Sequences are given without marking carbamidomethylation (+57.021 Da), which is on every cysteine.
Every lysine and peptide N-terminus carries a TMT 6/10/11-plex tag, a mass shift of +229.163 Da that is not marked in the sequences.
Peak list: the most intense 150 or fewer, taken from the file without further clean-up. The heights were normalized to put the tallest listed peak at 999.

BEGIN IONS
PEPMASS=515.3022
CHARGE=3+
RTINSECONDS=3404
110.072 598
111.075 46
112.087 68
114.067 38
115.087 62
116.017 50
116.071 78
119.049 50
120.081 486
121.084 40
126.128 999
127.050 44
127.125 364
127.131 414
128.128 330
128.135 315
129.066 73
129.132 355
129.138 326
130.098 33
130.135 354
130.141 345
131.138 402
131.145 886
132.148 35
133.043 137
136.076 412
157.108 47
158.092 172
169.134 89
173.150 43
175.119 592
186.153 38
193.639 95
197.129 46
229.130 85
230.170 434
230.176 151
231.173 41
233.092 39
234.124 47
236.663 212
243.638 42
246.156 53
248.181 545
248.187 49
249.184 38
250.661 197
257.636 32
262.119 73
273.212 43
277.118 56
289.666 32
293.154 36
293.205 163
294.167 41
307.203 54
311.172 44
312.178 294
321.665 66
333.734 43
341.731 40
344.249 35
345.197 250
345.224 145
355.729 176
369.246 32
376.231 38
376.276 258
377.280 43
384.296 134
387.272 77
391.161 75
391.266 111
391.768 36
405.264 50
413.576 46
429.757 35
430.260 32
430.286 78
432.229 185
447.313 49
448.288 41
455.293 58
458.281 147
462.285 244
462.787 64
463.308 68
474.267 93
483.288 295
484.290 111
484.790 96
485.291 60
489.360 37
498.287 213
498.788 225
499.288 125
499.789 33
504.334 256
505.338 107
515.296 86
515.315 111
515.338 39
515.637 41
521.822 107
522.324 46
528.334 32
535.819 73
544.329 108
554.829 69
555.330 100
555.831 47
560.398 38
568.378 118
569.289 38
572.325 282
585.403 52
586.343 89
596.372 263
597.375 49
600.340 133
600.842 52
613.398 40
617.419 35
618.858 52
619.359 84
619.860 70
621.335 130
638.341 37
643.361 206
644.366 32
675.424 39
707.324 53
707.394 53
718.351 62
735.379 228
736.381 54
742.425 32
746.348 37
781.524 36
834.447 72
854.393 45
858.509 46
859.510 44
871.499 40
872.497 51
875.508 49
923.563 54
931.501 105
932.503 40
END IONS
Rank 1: RNLPVNFEVAR
Confidence: very high, 99%
Modified residues: only the fixed ones
Calculated mass: 1542.8834 Da
Explained intensity: 53%
Backbone bonds with an ion: 10 of 10
Protein: Double-stranded RNA-binding protein Staufen homolog 1 (STAU1, O95793)
Location: 196-206
Taxon: Homo sapiens
Neutral mass: 1542.885 Da
Labelled peaks: 112.09: immonium R-NH3, 120.08: immonium F, 121.08: immonium F isotope, 126.13: tag reporter, 127.13: tag reporter, 127.13: tag reporter, 128.13: tag reporter, 128.14: tag reporter, 129.13: tag reporter, 129.14: tag reporter, 130.14: tag reporter, 130.14: tag reporter, 131.14: tag reporter, 131.15: tag reporter, 132.15: tag reporter isotope, 157.11: y1-H2O, 158.09: y1-NH3, 175.12: y1, 193.64: b1++, 229.13: y2-NH3, 230.17: whole tag, 231.17: whole tag isotope, 246.16: y2, 250.66: b2++, 307.20: b3++, 311.17: y5++, 345.22: y3, 355.73: b4++, 391.16: int(NFE), 405.26: b5++, 462.29: b6++, 462.79: b6++ isotope, 474.27: y4, 483.29: b2-NH3, 484.29: b2-NH3 isotope, 485.29: b2-NH3 2nd isotope, 535.82: b7++, 585.40: a3, 596.37: b3-NH3, 597.38: b3-NH3 isotope, 600.34: b8++, 600.84: b8++ isotope, 613.40: b3, 621.34: y5, 718.35: y6-NH3, 735.38: y6, 736.38: y6 isotope, 834.45: y7, 923.56: b6, 931.50: y8, 932.50: y8 isotope

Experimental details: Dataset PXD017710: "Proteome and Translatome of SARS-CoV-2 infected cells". Sample origin: Homo sapiens. Recorded for this sample: run type: fraction series; material: cells; fraction: 6. Cleaved with trypsin. Instrument: Q Exactive HF; fragmentation: HCD.